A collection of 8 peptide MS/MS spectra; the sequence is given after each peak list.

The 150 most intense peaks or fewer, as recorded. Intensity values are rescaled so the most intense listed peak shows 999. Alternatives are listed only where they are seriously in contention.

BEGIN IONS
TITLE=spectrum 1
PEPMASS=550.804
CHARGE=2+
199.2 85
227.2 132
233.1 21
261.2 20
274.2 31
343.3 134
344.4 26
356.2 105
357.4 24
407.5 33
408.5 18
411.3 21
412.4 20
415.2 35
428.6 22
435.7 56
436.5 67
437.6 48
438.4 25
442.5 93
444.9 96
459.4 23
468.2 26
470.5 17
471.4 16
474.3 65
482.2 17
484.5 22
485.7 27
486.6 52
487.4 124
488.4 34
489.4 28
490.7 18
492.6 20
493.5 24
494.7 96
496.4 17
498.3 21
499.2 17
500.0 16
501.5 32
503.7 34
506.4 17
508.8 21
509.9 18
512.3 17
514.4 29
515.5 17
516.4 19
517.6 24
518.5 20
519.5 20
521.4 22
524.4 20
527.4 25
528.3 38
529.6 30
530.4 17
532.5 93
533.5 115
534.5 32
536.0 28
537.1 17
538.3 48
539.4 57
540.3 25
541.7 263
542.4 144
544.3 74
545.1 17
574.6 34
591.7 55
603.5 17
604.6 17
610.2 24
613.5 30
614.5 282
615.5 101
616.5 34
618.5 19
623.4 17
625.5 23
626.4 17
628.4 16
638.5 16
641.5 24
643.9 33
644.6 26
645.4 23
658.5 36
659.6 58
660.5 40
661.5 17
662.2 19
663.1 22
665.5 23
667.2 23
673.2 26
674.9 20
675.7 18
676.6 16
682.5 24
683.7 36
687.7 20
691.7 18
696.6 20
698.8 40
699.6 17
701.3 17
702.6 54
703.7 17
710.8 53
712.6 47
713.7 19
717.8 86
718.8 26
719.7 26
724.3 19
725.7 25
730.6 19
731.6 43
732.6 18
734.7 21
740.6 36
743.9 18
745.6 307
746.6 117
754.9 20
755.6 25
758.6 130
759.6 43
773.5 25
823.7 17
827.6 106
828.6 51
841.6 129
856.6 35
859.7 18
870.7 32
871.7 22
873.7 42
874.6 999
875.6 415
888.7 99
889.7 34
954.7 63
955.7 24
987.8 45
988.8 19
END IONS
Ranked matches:
1. LLEMGDVPVK (confidence 99%)
Ions assigned:
mz,ion
343.3,y3
442.5,y4
614.5,y6
745.6,y7
874.6,y8
494.7,y9^2
356.2,b3
487.4,b4
758.6,b7
954.7,b9
856.6,y8-H2O
641.5,b6-H2O
740.6,b7-H2O
459.4,a4
827.6,a8
357.4,b3 M+1
488.4,b4 M+1
615.5,y6 M+1
746.6,y7 M+1
759.6,b7 M+1
875.6,y8 M+1
955.7,b9 M+1

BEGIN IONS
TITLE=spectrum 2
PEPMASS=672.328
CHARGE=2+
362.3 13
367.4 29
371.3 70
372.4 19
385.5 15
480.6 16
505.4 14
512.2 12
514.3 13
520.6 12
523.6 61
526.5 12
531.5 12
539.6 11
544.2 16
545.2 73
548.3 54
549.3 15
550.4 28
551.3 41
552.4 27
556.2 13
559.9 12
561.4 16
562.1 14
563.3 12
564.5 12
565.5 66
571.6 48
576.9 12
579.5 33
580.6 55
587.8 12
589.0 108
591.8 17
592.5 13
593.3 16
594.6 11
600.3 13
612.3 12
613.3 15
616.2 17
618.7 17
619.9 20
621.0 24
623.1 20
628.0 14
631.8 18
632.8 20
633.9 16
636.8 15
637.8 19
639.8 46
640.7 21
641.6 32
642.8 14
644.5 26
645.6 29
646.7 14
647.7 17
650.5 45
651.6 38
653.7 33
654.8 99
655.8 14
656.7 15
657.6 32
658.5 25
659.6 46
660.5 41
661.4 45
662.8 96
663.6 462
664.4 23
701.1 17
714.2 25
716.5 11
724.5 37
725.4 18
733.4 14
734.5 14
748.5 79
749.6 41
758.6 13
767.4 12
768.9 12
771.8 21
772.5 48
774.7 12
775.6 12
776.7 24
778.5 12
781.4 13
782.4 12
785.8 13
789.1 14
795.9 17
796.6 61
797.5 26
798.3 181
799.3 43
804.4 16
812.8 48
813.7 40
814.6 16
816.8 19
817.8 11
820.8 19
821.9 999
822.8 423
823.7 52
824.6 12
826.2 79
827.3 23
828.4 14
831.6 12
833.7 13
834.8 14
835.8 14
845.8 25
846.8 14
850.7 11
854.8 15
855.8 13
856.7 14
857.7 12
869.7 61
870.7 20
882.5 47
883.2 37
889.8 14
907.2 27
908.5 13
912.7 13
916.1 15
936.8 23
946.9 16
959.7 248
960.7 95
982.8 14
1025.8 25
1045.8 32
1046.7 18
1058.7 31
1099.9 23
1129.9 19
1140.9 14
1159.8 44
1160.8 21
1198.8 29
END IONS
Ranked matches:
1. LATVYEDNSFGK (confidence 95%)
Ions assigned:
mz,ion
796.6,y7
959.7,y8
1058.7,y9
1159.8,y10
650.5,y6-NH3
367.4,b4-H2O
659.6,b6-H2O
663.6,prec-H2O^2
797.5,y7 M+1
960.7,y8 M+1
1160.8,y10 M+1

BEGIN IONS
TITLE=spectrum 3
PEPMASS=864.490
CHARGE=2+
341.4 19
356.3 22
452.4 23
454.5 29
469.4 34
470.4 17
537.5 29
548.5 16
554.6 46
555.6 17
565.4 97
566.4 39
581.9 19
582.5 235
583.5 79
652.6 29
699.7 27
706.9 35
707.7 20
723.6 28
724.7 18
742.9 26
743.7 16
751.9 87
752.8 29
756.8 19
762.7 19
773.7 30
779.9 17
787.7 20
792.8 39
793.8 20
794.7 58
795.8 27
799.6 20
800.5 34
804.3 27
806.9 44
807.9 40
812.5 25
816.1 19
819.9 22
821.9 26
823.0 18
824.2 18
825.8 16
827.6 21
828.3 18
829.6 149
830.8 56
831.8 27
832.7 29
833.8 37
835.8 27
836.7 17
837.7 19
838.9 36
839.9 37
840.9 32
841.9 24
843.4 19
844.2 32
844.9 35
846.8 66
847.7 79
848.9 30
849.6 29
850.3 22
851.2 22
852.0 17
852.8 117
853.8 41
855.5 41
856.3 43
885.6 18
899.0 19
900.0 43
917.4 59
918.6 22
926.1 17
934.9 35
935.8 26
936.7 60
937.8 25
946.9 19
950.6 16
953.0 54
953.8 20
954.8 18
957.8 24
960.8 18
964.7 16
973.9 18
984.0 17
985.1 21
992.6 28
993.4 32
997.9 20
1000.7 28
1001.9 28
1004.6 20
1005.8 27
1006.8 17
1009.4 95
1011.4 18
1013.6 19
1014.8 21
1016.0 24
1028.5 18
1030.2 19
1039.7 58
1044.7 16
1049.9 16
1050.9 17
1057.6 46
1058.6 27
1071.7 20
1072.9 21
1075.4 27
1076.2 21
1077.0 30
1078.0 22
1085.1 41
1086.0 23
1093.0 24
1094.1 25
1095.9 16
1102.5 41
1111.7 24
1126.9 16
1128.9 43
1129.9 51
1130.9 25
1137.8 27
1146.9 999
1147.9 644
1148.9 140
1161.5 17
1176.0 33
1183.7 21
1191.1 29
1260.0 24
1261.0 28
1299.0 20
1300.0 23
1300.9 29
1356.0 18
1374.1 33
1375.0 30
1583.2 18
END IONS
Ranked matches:
1. LLQNIPIAAAANEVYK (confidence 99%)
Ions assigned:
mz,ion
652.6,y5
723.6,y6
794.7,y7
936.7,y9
1146.9,y11
1260.0,y12
1374.1,y13
751.9,y14^2
469.4,b4
582.5,b5
792.8,b7
934.9,b9
1005.8,b10
847.7,y8-H2O
452.4,b4-NH3
565.4,b5-NH3
846.8,b8-NH3
554.6,a5
566.4,b5-NH3 M+1
583.5,b5 M+1
793.8,b7 M+1
795.8,y7 M+1
848.9,y8-H2O M+1
935.8,b9 M+1
937.8,y9 M+1
1006.8,b10 M+1
1147.9,y11 M+1
1375.0,y13 M+1

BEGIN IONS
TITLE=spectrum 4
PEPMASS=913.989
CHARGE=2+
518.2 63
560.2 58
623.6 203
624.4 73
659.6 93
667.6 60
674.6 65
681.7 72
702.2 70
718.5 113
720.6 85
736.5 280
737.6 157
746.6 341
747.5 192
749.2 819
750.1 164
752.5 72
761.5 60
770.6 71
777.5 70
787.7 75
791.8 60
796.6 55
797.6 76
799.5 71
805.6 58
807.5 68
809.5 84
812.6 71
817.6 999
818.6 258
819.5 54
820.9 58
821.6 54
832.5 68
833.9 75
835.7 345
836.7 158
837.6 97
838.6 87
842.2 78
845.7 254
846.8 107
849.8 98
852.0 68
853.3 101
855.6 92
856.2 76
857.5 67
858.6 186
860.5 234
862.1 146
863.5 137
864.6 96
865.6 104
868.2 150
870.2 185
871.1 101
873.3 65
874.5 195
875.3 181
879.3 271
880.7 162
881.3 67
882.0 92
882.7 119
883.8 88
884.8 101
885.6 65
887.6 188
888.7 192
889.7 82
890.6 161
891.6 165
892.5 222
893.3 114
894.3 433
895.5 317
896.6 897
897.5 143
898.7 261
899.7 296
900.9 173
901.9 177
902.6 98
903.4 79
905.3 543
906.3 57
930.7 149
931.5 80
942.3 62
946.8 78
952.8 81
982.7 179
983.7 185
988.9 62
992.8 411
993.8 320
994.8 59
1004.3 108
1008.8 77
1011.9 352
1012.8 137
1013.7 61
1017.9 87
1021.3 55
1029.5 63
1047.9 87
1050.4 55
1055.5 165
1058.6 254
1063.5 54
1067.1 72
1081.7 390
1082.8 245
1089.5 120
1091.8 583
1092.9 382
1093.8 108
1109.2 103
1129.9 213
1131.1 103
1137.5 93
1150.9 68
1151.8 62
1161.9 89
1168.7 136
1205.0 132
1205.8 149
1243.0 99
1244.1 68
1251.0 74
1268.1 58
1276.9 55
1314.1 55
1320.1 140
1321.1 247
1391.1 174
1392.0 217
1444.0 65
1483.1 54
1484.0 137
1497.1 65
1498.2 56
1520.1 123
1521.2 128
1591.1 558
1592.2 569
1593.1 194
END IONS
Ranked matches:
1. HVAEADIVFVSVNTPTK (confidence 99%)
Ions assigned:
mz,ion
659.6,y6
746.6,y7
845.7,y8
992.8,y9
1091.8,y10
1205.0,y11
1320.1,y12
1391.1,y13
1520.1,y14
1591.1,y15
623.6,b6
736.5,b7
835.7,b8
982.7,b9
1081.7,b10
1168.7,b11
1483.1,b14
718.5,b7-H2O
817.6,b8-H2O
1150.9,b11-H2O
905.3,prec-H2O^2
624.4,b6 M+1
737.6,b7 M+1
747.5,y7 M+1
818.6,b8-H2O M+1
836.7,b8 M+1
846.8,y8 M+1
993.8,y9 M+1
1082.8,b10 M+1
1092.9,y10 M+1
1151.8,b11-H2O M+1
1521.2,y14 M+1
1592.2,y15 M+1

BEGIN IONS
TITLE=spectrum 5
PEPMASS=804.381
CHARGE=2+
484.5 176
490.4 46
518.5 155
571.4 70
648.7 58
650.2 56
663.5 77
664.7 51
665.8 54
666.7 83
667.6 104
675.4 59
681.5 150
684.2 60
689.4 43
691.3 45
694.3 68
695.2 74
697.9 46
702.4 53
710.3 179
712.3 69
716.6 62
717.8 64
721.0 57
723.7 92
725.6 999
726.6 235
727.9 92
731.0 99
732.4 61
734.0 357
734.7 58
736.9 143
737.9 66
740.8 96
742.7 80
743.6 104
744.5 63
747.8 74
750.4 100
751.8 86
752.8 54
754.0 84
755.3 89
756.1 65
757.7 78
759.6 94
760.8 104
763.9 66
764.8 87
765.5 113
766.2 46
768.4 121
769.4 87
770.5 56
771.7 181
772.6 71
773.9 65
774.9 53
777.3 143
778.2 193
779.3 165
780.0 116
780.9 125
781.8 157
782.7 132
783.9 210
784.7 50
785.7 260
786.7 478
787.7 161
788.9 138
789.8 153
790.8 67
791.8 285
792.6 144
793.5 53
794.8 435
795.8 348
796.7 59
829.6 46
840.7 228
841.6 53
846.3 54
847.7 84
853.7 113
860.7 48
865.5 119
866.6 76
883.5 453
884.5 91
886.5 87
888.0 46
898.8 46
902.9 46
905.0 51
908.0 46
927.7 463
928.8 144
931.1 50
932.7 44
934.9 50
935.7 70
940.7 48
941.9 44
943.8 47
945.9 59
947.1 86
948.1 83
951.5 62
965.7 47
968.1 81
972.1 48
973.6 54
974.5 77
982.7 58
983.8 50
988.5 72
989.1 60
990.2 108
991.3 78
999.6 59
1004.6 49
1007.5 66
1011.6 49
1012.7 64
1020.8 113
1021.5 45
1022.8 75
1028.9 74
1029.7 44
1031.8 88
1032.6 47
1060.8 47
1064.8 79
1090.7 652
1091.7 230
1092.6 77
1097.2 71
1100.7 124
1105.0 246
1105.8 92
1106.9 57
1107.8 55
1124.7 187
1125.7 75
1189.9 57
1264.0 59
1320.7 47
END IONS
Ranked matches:
1. SSEDVYSDPGSPVLR (confidence 99%)
Ions assigned:
mz,ion
484.5,y4
571.4,y5
725.6,y7
840.7,y8
927.7,y9
1090.7,y10
1189.9,y11
518.5,b5
681.5,b6
768.4,b7
883.5,b8
1124.7,b11
1320.7,b13
663.5,b6-H2O
750.4,b7-H2O
865.5,b8-H2O
490.4,a5
726.6,y7 M+1
841.6,y8 M+1
866.6,b8-H2O M+1
884.5,b8 M+1
928.8,y9 M+1
1091.7,y10 M+1
1125.7,b11 M+1

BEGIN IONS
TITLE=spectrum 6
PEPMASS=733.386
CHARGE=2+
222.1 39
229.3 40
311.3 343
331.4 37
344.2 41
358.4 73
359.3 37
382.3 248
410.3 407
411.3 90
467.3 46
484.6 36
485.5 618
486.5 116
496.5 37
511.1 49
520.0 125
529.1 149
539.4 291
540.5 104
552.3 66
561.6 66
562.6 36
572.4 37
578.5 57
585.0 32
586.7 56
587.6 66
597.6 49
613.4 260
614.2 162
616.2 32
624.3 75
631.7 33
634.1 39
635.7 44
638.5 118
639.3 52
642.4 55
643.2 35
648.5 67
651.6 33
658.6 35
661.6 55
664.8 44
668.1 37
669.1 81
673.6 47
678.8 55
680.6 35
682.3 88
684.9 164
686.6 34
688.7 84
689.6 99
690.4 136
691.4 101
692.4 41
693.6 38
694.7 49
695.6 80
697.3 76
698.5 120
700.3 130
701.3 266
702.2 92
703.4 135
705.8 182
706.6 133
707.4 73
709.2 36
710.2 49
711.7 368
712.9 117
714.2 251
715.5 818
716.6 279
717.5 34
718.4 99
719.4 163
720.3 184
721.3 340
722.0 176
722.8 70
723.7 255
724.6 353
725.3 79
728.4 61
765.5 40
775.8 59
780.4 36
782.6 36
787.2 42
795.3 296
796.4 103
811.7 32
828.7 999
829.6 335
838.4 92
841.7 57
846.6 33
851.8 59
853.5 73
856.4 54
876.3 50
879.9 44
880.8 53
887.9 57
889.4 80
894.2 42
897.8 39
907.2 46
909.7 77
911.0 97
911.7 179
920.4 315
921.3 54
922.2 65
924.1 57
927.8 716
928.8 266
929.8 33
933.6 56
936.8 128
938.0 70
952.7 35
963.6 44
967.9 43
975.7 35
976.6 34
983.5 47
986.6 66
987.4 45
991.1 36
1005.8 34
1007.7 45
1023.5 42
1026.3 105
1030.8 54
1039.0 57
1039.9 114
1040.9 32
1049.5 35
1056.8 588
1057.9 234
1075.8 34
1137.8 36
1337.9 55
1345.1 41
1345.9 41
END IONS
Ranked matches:
1. (-17.03)-QQAVEVSQKPGPSK (confidence 99%)
Ions assigned:
mz,ion
331.4,y3
485.5,y5
613.4,y6
828.7,y8
927.8,y9
1056.8,y10
529.1,y10^2
311.3,b3
410.3,b4
539.4,b5
638.5,b6
853.5,b8
723.7,y7-H2O
909.7,y9-H2O
1137.8,y11-H2O
963.6,b9-H2O
382.3,a4
724.6,prec-H2O^2
411.3,b4 M+1
486.5,y5 M+1
540.5,b5 M+1
829.6,y8 M+1
928.8,y9 M+1
1057.9,y10 M+1

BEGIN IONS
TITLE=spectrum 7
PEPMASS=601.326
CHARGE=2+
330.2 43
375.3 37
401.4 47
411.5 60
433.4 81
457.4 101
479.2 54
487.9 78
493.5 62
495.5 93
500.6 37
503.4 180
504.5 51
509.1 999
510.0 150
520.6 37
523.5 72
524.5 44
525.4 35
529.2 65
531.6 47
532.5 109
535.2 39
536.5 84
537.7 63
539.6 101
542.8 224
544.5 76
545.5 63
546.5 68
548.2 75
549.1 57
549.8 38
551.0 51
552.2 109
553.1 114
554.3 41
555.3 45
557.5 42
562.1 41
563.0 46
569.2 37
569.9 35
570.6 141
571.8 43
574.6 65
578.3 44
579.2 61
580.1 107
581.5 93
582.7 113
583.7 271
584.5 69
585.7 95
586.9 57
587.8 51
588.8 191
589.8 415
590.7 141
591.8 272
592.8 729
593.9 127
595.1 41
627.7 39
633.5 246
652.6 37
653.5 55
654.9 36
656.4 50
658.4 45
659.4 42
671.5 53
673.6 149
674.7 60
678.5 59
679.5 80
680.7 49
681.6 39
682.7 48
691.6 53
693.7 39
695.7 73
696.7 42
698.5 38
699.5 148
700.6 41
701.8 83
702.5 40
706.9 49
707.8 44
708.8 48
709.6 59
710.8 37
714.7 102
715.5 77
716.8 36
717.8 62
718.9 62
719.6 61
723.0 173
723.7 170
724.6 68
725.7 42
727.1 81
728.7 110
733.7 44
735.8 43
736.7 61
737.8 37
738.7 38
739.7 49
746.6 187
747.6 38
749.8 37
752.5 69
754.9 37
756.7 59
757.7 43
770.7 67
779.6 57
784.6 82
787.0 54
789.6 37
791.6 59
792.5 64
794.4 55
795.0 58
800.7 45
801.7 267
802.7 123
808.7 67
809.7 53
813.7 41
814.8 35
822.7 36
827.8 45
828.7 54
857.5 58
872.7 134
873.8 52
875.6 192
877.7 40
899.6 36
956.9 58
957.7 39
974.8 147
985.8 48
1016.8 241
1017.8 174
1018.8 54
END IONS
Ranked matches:
1. TDLAQAVGADLK (confidence 99%)
Ions assigned:
mz,ion
375.3,y3
503.4,y5
673.6,y7
801.7,y8
872.7,y9
699.5,b7
592.8,prec-H2O^2
504.5,y5 M+1
674.7,y7 M+1
700.6,b7 M+1
802.7,y8 M+1
873.8,y9 M+1

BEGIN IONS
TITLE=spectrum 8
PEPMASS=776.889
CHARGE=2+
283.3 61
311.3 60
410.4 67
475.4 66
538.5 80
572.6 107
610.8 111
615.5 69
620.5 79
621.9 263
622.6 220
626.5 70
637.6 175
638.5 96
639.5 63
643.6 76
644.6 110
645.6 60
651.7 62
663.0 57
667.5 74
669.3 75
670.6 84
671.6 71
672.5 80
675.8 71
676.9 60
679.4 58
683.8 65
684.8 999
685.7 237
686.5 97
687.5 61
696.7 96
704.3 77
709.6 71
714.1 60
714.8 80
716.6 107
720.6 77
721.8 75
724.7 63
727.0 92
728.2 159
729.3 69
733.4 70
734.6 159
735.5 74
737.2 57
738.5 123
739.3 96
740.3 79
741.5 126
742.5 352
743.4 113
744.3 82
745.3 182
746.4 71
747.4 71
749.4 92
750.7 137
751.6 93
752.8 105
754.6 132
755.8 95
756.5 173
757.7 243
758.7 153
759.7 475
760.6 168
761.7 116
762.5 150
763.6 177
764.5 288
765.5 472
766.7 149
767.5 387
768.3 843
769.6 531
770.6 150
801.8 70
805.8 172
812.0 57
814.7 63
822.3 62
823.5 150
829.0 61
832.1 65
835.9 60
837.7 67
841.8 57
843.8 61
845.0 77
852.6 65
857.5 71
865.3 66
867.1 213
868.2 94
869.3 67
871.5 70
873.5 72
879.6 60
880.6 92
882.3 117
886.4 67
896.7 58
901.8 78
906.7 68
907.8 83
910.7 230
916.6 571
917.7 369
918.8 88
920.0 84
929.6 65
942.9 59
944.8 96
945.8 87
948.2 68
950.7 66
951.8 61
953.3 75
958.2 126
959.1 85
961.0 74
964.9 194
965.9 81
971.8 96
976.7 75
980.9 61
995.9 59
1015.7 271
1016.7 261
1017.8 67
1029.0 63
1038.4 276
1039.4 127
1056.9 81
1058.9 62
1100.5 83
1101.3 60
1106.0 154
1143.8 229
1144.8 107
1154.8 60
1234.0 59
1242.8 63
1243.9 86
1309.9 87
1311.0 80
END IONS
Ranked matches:
1. FYVQVM(+15.99)PLEDAPK (confidence 99%)
Ions assigned:
mz,ion
672.5,y6
769.6,y7
916.6,y8
1015.7,y9
1143.8,y10
572.6,y10^2
1242.8,y11
311.3,b2
410.4,b3
538.5,b4
637.6,b5
1309.9,b11
620.5,b5-NH3
976.7,b8-H2O
283.3,a2
768.3,prec-H2O^2
638.5,b5 M+1
770.6,y7 M+1
917.7,y8 M+1
1144.8,y10 M+1
1311.0,b11 M+1

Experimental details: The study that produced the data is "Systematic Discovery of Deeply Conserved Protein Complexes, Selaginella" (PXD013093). Organism: Selaginella moellendorffii. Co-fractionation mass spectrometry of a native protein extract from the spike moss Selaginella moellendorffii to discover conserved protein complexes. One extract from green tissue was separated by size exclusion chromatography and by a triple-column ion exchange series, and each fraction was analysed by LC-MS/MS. Digested with trypsin. The peptides were measured on Orbitrap Fusion Lumos. Fragments were measured at unit resolution, so match them within 0.5 m/z.